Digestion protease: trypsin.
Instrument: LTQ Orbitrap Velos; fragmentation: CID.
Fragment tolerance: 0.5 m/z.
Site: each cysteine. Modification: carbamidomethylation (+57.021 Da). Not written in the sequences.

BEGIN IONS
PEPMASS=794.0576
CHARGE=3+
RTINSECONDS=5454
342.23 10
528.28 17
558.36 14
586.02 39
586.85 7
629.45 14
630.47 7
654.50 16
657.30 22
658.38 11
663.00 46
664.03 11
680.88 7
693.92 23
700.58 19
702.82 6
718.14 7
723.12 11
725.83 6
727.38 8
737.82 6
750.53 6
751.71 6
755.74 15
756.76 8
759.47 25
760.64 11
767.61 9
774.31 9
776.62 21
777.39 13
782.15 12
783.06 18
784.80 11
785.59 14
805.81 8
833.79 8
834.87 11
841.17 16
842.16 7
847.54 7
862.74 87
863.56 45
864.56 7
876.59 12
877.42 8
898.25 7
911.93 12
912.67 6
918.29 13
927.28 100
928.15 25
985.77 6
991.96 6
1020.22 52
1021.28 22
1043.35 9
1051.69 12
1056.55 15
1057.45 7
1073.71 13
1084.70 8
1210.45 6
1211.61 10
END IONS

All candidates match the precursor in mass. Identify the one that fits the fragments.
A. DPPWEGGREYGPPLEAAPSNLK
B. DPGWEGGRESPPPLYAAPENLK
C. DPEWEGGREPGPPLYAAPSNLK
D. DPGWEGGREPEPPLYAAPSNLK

DPEWEGGREPGPPLYAAPSNLK (C).

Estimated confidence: 99%
Assigned peaks: b3 342.23 | b4 528.28 | y5 558.36 | y11^2 586.02 | y6 629.45 | y6+i 630.47 | b12^2 654.50 | b5 657.30 | b5+i 658.38 | y13^2 663.00 | b13-H2O^2 693.92 | y7 700.58 | b13^2 702.82 | y14^2 727.38 | b14^2 759.47 | y15^2 805.81 | b15^2 841.17 | y17^2 862.74 | y8 863.56 | y8+i 864.56 | b16^2 876.59 | b17^2 911.93 | y18^2 927.28 | y19^2 1020.22 | b9 1056.55 | b9+i 1057.45 | y10 1073.71 | y20^2 1084.70 | b11 1210.45